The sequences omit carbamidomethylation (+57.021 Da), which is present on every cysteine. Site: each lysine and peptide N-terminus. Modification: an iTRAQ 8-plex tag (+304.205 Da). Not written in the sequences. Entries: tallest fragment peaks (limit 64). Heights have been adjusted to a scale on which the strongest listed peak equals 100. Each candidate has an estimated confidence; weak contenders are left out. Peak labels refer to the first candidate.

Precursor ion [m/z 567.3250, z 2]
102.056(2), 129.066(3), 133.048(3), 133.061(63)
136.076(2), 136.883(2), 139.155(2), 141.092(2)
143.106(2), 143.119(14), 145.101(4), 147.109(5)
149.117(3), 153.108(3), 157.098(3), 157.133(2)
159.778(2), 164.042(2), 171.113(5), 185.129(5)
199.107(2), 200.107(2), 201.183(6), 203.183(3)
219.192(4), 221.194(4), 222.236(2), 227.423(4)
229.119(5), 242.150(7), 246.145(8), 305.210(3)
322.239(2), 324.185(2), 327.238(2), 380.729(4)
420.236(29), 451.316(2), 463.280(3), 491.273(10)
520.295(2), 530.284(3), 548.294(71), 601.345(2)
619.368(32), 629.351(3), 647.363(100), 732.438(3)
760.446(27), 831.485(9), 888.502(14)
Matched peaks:
mz,ion
129.066,int AG
133.061,y1
143.119,int GL-CO
157.098,int GV
157.133,int IA-CO
171.113,int GL
185.129,int IA
229.119,y2-NH3
242.150,int IAG
246.145,y2
305.210,whole tag
420.236,b1
463.280,a2
491.273,b2
520.295,a3
530.284,b3-H2O
548.294,b3
619.368,a4
629.351,b4-H2O
647.363,b4
760.446,b5
831.485,b6
888.502,b7
Proposed sequence: DAGVIAGLN
Reliability: 0.99
Modifications: only the fixed ones; Precursor mass error: -3.6 ppm; Share of listed intensity explained: 84%; Backbone bonds with an ion: 8 of 8; Precursor neutral mass: 1132.635 Da; Specificity: one end was not made by the enzyme; Order taken from the database: none

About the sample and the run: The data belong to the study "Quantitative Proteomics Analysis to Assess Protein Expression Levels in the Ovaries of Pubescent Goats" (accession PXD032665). The sample was obtained from Capra hircus. The sample: strain: Anhui white goat; material: ovary; itraq mix: prepubertal and pubertal ovaries. Digest: trypsin. Mass spectrometer used: Q Exactive HF.